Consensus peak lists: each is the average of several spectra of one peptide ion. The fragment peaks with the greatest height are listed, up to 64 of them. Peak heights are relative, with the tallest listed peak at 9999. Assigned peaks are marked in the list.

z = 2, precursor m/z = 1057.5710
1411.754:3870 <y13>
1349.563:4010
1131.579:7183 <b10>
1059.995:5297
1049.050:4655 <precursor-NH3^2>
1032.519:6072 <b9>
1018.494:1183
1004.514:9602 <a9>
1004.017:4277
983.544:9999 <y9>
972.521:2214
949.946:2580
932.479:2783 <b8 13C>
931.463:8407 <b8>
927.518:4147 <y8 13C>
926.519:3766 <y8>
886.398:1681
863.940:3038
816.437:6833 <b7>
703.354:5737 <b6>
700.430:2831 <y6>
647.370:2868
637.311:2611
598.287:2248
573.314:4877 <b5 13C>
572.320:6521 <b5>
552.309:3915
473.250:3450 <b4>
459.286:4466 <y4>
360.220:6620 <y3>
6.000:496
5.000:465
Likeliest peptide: KLC(+57.02)AVMLDTVGPELQVVNK - very strong, 99%
Modified residues: carbamidomethylation on C3; Theoretical neutral mass: 2113.1275 Da; Intensity explained: 73%; Stretches of unproven order: K1-A4, P12-E13, L14-Q15, V17-K19

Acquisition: The sample analysed here came from Zea mays. Peptides were fragmented with CID.